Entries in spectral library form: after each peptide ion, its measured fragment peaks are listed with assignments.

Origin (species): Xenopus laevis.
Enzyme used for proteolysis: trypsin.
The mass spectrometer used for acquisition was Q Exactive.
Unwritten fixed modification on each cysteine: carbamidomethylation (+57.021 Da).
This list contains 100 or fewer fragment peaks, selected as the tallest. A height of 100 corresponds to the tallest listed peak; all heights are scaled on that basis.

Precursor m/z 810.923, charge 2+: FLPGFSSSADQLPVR
    115.021   6
    115.087   7
    116.070   5
    117.102   11
    120.081   100 = imm F
    125.059   8
    127.087   17
    129.054   4
    129.065   6
    129.102   59
    130.086   10
    131.070   5
    133.043   7
    133.086   46
    136.076   38
    137.059   5
    141.102   4
    143.118   7
    147.113   11
    155.070   13
    155.081   72
    157.134   9
    158.092   7 = y1-NH3
    159.092   6
    160.042   5
    167.081   5
    169.097   8
    169.133   7
    171.076   4
    171.113   6
    172.107   7
    173.080   4
    173.128   14
    175.119   35 = y1
    177.112   5
    178.052   11
    181.060   4
    181.097   5
    183.112   4
    183.149   7
    185.092   4
    185.129   7
    185.165   4
    186.087   6
    187.144   5
    194.081   6
    195.113   4
    197.128   9
    198.088   4
    199.180   6
    200.103   4
    200.139   5
    201.124   9
    205.097   4
    207.076   5
    207.113   5
    210.025   7
    211.107   11
    211.144   6
    212.103   4
    213.087   5
    215.138   8
    226.118   11
    226.154   7
    227.102   4
    228.134   21
    233.164   29 = a2
    235.109   5
    239.149   4
    240.134   7
    242.114   4
    242.150   7
    243.132   5
    244.092   6
    244.165   6
    251.150   5
    252.035   6
    258.145   6
    260.664   6
    261.160   7 = b2
    274.155   7
    292.129   6 = int. GFS
    299.171   12
    302.149   19 = int. PGF
    354.214   11 = y3-NH3
    361.187   5
    371.171   10
    371.240   42 = y3
    389.182   9 = int. PGFS
    484.325   10 = y4
    612.383   38 = y5
    680.846   8 = y13++
    727.409   13 = y6
    798.447   18 = y7
    885.479   21 = y8
    972.508   27 = y9
    1059.541   38 = y10
    1206.605   10 = y11
    1263.632   19 = y12
    1360.691   5 = y13
Chance of being right: 99%

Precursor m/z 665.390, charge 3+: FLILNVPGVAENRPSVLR
    141.102   6
    147.113   12
    155.081   27 = int. PG
    155.117   4
    158.092   8 = y1-NH3
    159.092   6
    160.042   5
    167.081   4
    169.097   9
    169.133   4 = int. VP-CO
    173.128   24
    175.119   52 = y1
    177.101   8
    178.053   5
    183.113   9
    183.149   10
    185.165   7
    186.124   21 = int. NV-CO
    197.129   5 = int. VP
    199.180   23 = int. LI-CO
    200.139   11 = int. LN-CO
    201.123   15
    205.097   6
    207.111   5
    210.025   6
    211.108   5
    211.144   6
    212.102   5
    214.118   7 = int. NV
    215.139   6
    226.119   6
    226.154   5
    227.175   18 = int. LI
    228.134   31 = int. LN
    233.165   100 = a2
    242.150   4
    243.132   4
    245.129   4
    246.156   17
    246.181   7
    252.036   4
    254.149   12 = int. VPG
    261.160   83 = b2
    262.122   7
    274.155   5
    282.181   7
    288.203   4 = y2
    302.150   4
    315.205   4
    319.140   13
    325.187   6 = int. PGVA
    327.202   6 = int. LNV
    329.222   7
    339.203   4
    341.218   17 = int. ILN
    360.226   5
    374.244   12 = b3
    416.194   12
    418.208   4
    421.255   14 = y7++
    443.265   5
    454.229   4 = int. PGVAE
    507.292   6
    516.318   4
    523.759   4
    537.756   6
    546.270   6
    564.315   25
    571.357   20 = y5
    601.784   18
    639.353   17 = y12-NH3++
    643.297   4
    647.865   94 = y12++
    675.300   13
    676.287   4
    677.402   6
    697.405   20 = y13++
    698.420   6
    707.334   4
    710.821   6
    724.373   4
    735.320   5
    745.910   5 = y14-NH3++
    746.411   5 = y14-NH3++ 13C
    754.420   36 = y14++
    766.385   5
    791.445   4
    810.961   38 = y15++
    824.476   7 = y7-NH3
    864.365   13
    867.505   23 = y16++
    953.521   5 = y8-NH3
    1024.552   9 = y9-NH3
    1074.504   4
    1092.598   9
    1120.617   6
    1138.624   5
    1180.644   4 = y11-NH3
    1277.694   12 = y12-NH3
    1294.722   4 = y12
Chance of being right: 99%

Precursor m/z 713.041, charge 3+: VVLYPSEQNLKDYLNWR
    147.113   17
    155.082   8
    157.098   13
    157.134   11
    158.092   13 = y1-NH3
    159.092   35 = imm W
    160.043   12
    167.081   15
    169.098   7
    169.134   10
    171.113   9
    171.149   100 = a2
    173.093   6
    173.129   18
    175.119   45 = y1
    177.113   7
    178.053   36
    183.114   12
    183.149   26
    184.073   7
    185.092   16
    185.129   10
    185.165   15
    187.088   8
    187.144   9
    191.119   7
    197.129   18
    199.072   9
    199.109   7
    199.144   100 = b2
    199.180   14
    200.145   7
    201.087   10
    201.123   22
    210.025   33
    211.144   14
    212.103   10
    213.087   12
    213.160   9
    215.139   14
    217.083   8
    226.083   7
    226.118   12
    226.153   8
    227.102   13
    227.176   8
    228.134   8
    229.118   11
    233.129   15
    233.165   35
    240.097   10
    240.134   12
    242.150   10
    242.186   9
    243.135   11
    245.093   6
    249.159   27
    252.036   10
    254.152   9
    258.109   7
    260.197   10
    261.125   8
    261.160   18
    263.139   8
    267.207   9
    272.171   9
    277.155   8
    282.183   8
    296.124   13 = int. PSE-H2O
    312.228   27 = b3
    314.134   7 = int. PSE
    331.164   6
    361.198   14 = y2
    442.195   11 = int. PSEQ
    475.241   18 = y3
    486.298   9
    503.296   10
    505.823   7
    508.254   11
    511.303   29
    539.214   7
    556.244   6
    588.327   14 = y4
    609.289   7
    641.334   7
    652.296   7
    655.320   15
    669.307   8
    740.383   6
    751.389   64 = y5
    768.408   12
    783.387   10 = y12++
    823.402   8 = y13-NH3++
    824.426   7
    831.915   28 = y13++
    866.414   43 = y6
    913.442   8 = y14++
    994.510   34 = y7
    1107.588   17 = y8
    1221.636   18 = y9
Chance of being right: 99%